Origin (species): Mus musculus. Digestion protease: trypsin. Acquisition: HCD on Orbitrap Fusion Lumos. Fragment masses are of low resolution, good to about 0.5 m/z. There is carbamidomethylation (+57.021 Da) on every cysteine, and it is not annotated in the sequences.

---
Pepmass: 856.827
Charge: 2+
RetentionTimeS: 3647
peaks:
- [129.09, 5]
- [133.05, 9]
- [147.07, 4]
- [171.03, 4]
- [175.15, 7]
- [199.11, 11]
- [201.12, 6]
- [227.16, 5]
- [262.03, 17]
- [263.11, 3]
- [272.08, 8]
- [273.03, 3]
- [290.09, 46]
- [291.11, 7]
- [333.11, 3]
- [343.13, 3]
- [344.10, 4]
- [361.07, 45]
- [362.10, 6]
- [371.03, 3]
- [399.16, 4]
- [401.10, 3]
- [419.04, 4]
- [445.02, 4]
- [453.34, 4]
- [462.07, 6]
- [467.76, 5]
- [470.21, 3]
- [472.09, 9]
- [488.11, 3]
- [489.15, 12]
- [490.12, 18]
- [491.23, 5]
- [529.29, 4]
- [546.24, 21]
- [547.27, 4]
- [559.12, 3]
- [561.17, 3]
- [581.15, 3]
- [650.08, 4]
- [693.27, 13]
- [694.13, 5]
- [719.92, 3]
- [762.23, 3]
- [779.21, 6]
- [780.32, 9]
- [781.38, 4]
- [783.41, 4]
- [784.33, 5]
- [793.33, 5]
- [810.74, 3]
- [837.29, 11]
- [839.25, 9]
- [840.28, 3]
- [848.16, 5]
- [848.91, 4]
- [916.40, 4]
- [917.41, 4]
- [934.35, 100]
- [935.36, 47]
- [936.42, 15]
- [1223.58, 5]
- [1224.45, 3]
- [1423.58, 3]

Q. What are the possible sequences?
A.
  CEAECEPGSFGPGCR: 99%

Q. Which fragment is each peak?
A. [(133.05, "a1"), (175.15, "y1"), (262.03, "a2"), (272.08, "b2-H2O"), (290.09, "b2"), (333.11, "a3"), (343.13, "b3-H2O"), (344.10, "b3-NH3"), (361.07, "b3"), (362.10, "b3 iso1"), (462.07, "a4"), (467.76, "y9²⁺"), (472.09, "b4-H2O"), (489.15, "y4"), (490.12, "b4"), (491.23, "b4 iso1"), (546.24, "y5"), (547.27, "y5 iso1"), (650.08, "b5"), (693.27, "y6"), (694.13, "y6 iso1"), (779.21, "b6"), (780.32, "y7"), (781.38, "y7 iso1"), (837.29, "y8"), (916.40, "y9-H2O"), (934.35, "y9"), (935.36, "y9 iso1"), (1223.58, "y11"), (1423.58, "y13")]

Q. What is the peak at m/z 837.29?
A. The ion observed at m/z 837.29 is y8. It represents the last 8 residues (GSFGPGCR), charge 1+.